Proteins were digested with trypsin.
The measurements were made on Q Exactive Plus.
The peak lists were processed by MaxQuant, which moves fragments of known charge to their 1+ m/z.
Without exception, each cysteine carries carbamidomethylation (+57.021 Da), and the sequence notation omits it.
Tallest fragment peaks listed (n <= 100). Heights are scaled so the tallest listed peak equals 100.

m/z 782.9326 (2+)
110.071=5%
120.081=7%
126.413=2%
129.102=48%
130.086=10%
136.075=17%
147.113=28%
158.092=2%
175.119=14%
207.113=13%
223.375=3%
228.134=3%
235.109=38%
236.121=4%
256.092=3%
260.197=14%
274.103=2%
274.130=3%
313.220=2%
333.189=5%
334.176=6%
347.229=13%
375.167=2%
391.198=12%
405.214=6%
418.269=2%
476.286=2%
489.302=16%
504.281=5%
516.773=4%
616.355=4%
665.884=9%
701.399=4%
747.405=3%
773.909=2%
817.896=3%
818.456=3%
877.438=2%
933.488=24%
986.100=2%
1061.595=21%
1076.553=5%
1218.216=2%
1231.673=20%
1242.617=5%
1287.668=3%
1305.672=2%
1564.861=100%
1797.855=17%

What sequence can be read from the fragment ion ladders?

Taking the precursor at m/z 782.9326 with its charge of 2+, we get a neutral mass of 1563.851 Da.

y series, C-terminal end first, starting from the mass of water plus a proton (19.018):
y1 147.113: +128.095 = K
y2 260.197: +113.084 = L/I
y3 347.229: +87.032 = S
y4 418.269: +71.040 = A
y5 489.302: +71.033 = A
y? 818.456: +329.154 = residues not identified by this step
y? 933.488: +115.032 = D
y? 1061.595: +128.107 = K
The gap from the last y ion to the whole peptide (MH+) is 503.26, which corresponds to residues not identified by this step

b ladder, starting at 1.007 for a proton, read from the N-terminus:
b2 235.109: +234.102 = a gap that could be A + Y, or F + S, or H + P
b3 334.176: +99.067 = V
b4 391.198: +57.022 = G
b5 504.281: +113.083 = L/I
b7 747.405: +243.124 = a gap that could be D + K, or R + S
b? 1076.553: +329.148 = residues not identified by this step
b? 1305.672: +229.119 = a gap that could be Q + T
Remainder from the last b ion to MH+ minus water: 241.18 = a gap that could be K + L/I

Combined: <234.102>VGLKD<329.148>AASLK. These steps give only the mass of each gap. L is written for L/I.

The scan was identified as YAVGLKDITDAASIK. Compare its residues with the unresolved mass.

234.102: YA, 234.100 by calculation
329.148: ITD, 329.159 by calculation
Peptide mass: 1563.851 Da (calculated).

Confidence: 99%
Interpreted peaks: 147.113 = y1, 260.197 = y2, 347.229 = y3, 418.269 = y4, 489.302 = y5, 818.456 = y8, 933.488 = y9, 1061.595 = y10, 1231.673 = y12, 616.355 = y12^2, 665.884 = y13^2, 701.399 = y14^2, 235.109 = b2, 334.176 = b3, 391.198 = b4, 504.281 = b5, 747.405 = b7, 1076.553 = b10, 1305.672 = b13, 129.102 = y1-H2O, 130.086 = y1-NH3, 1287.668 = b13-H2O, 207.113 = a2, 476.286 = a5, 1564.861 = parent, 228.134 = internal AVG, 136.075 = Imm-Y